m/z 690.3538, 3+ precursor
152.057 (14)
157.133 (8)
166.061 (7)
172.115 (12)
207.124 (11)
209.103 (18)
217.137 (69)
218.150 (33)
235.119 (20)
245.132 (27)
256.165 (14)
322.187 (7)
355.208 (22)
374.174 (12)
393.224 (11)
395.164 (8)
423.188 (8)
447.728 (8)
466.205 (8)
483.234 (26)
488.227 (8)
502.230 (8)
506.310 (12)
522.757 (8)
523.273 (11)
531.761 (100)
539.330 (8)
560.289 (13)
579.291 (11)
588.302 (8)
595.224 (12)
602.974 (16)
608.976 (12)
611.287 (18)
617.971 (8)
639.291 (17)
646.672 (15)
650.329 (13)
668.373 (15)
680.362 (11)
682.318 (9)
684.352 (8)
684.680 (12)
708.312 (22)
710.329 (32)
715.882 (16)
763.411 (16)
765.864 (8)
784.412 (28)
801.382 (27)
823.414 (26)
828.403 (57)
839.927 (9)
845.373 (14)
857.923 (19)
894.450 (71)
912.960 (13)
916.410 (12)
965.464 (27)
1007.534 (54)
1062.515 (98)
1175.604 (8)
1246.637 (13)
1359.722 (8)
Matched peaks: y2 +AK = 218.150, y3 +H = 355.208, y5 +AI = 539.330, y6 +E = 668.373, y7 +C[Carbamidomethyl] = 828.403, y8 +H = 965.464, y8²⁺ = 483.234, y9 +P = 1062.515, y9²⁺ = 531.761, y10 +I = 1175.604, y10²⁺ = 588.302, y11 +A = 1246.637, y12 +I = 1359.722, y12²⁺ = 680.362, y13²⁺ +A = 715.882, y14²⁺ +H = 784.412, y16²⁺ +EQ = 912.960, y16³⁺ = 608.976, y17³⁺ +L = 646.672, b2 +ML = 245.132, b3 +E = 374.174, b4 +Q = 502.230, b5 +H = 639.291, b6 +A = 710.329, b7 +I = 823.414, b8 +A = 894.450, b8²⁺ = 447.728, b9 +I = 1007.534, b13²⁺ = 765.864, b14²⁺ +A = 801.382, b15²⁺ +I = 857.923, y9-H2O²⁺ = 522.757, y15-NH3²⁺ = 839.927, a2 = 217.137, p-H2O³⁺ = 684.352, p-NH3³⁺ = 684.680, internal PH-CO = 207.124, internal HA = 209.103, internal PH = 235.119, internal AIA = 256.165, internal HAI = 322.187, internal HAIA = 393.224, internal EQHA = 466.205, internal PHC[Carbamidomethyl]EAI = 708.312
Top candidate: MLEQHAIAIPHC[Carbamidomethyl]EAIHAK (99%)
Modifications: carbamidomethylation on C12
Molecular formula: C90H145N27O25S2
Matched intensity: 82%
Bonds covered: 16 of 17
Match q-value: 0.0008
Taxon: Escherichia coli
Neutral mass: 2068.040 Da
Cleavage: one end was not made by the enzyme

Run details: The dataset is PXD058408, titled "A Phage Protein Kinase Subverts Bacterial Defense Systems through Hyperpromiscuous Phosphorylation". Taxonomy: Escherichia coli. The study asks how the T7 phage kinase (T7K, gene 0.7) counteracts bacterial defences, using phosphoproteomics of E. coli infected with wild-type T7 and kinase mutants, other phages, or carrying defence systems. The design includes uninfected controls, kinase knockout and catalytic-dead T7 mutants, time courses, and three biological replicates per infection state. Sample conditions: material: cells. The sample was digested using trypsin. Fragmentation used: HCD.